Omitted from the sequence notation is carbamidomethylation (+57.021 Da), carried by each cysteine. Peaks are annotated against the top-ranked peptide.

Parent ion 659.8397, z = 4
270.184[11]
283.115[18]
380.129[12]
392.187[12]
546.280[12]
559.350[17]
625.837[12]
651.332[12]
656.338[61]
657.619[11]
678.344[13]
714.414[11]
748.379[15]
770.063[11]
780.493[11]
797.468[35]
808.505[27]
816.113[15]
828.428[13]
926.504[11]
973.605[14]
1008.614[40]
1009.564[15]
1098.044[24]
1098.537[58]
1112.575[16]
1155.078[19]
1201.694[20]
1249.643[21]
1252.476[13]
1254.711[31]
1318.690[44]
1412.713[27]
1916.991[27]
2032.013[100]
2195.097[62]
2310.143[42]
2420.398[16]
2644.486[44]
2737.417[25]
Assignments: [(559.350, "y5"), (797.468, "y7"), (926.504, "y8"), (1112.575, "y9"), (1249.643, "y10"), (1412.713, "y11"), (1916.991, "y15"), (2032.013, "y16"), (2195.097, "y17"), (1098.044, "y17²⁺"), (770.063, "y18³⁺"), (270.184, "internal GVL"), (1098.537, "y17²⁺+i")]
Possible identities:
#1 ATGVLYDYVNKYHWEHTGLTLR	highly likely, 90%
Modifications: none; Molecular formula: C122H178N32O34; Calculated mass: 2635.3183 Da; Mass error: +4.3 ppm; Backbone bonds with an ion: 10 of 21; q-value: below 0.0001; Protein match: Apolipoprotein B-100 (APOB, P04114); Organism: Homo sapiens; Precursor neutral mass: 2635.330 Da; Stretches of unproven order: A1-V4, Y8-K11, H16-T17, G18-R22

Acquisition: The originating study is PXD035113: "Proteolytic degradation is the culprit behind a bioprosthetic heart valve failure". Biological source: Homo sapiens. The digestion used trypsin. Run on maXis.